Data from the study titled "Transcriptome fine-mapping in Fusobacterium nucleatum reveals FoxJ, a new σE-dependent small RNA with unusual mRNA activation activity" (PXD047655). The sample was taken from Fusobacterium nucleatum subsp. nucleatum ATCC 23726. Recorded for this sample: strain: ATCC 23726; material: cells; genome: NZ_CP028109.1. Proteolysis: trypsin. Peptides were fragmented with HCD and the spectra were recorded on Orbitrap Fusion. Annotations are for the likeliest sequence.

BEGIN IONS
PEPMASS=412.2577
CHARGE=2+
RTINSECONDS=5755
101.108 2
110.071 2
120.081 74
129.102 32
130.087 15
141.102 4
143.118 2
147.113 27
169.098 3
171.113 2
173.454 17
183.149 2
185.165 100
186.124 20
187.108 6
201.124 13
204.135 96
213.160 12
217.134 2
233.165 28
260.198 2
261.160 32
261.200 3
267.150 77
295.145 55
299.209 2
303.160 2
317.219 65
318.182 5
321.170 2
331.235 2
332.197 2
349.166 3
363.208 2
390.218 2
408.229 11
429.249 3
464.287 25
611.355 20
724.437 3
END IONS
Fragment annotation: imm K (101.108); imm F (120.081); y1-H2O (129.102); y1-NH3 (130.087); int(LG-CO) (143.118); y1 (147.113); int(LG) (171.113); a2 (185.165); y2-H2O (186.124); y2-NH3 (187.108); y2 (204.135); b2 (213.160); int(IF-CO) (233.165); int(IF) (261.160); int(FF-CO) (267.150); int(FF) (295.145); y3-H2O (299.209); y3 (317.219); int(FLG) (318.182); int(IFF) (408.229); y4 (464.287); y5 (611.355); y6 (724.437)
Best match: VIFFLGK
Confidence in the match: very high
Mods: none | Error: +0.6 ppm | Bonds covered: 6 of 6 | Protein: SAM-dependent methyltransferase (HMPREF0397_1755, D5REX0) | Protein positions: 19-25 | Taxon: Fusobacterium nucleatum | Neutral mass: 822.501 Da | Order not fixed by the main ion series: none